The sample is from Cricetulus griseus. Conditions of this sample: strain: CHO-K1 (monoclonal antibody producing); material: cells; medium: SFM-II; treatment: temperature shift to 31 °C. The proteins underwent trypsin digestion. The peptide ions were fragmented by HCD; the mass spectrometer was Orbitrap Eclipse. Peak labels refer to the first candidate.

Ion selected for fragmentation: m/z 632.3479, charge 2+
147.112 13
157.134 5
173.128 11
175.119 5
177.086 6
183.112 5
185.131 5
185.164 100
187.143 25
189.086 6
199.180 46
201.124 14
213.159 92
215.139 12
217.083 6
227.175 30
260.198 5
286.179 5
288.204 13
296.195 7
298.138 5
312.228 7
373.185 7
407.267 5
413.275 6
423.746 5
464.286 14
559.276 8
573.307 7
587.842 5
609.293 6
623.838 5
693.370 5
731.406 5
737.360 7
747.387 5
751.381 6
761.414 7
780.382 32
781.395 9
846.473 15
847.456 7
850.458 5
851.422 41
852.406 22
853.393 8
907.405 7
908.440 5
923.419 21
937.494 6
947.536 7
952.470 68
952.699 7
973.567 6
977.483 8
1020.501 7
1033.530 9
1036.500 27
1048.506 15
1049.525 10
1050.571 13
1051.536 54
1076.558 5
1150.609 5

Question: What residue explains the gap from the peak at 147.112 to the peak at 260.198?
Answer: With a residue mass of 113.084, leucine or isoleucine (L/I) matches the gap of 113.086.

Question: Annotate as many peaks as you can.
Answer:
147.112 y1 +K
260.198 y2 +I
407.267 y3 +F
464.286 y4 +G
780.382 y7 +SND
851.422 y8 +A
952.470 y9 +T
1051.536 y10 +V
213.159 b2 +VL
312.228 b3 +V
413.275 b4 +T
1033.530 y10-H2O
185.164 a2
623.838 parent-NH3 2+
173.128 internal-VT-CO
183.112 internal-VT-H2O
201.124 internal-VT

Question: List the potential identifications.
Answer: {"VLVTASNDGFIK": "99%"}

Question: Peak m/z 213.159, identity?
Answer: m/z 213.159 is labelled b2, which refers to the first 2 residues (VL), charge 1+.

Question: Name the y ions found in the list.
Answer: y1, y2, y3, y4, y7, y8, y9 and y10.